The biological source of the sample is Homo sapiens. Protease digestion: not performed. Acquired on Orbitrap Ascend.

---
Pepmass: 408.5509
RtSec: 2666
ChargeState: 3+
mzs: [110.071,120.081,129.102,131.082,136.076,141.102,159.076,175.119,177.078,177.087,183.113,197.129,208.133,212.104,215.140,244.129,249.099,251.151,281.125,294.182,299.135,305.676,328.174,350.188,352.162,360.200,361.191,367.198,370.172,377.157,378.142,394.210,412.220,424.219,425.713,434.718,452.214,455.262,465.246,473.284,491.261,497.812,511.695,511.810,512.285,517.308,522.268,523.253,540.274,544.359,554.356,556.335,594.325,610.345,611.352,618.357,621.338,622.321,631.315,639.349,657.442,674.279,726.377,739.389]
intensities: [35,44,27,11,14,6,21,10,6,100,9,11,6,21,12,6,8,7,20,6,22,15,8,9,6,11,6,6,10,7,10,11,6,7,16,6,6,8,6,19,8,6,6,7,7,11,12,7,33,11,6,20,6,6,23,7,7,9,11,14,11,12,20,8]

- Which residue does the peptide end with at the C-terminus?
  That is arginine (R).

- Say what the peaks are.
  175.119  y1+ +R
360.200  y3+ +AN
473.284  y4+ +L
610.345  y5+ +H
305.676  y5++
739.389  y6+ +E
434.718  y7++ +E
491.261  y8++ +I
361.191  y6-H2O++
425.713  y7-H2O++
215.140  a2+
110.071  Imm-H

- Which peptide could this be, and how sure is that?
  * EIIEEHLANR, near certain, 99%

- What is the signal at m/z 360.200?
  The m/z 360.200 peak is y3+, meaning the last 3 residues (ANR), charge 1+.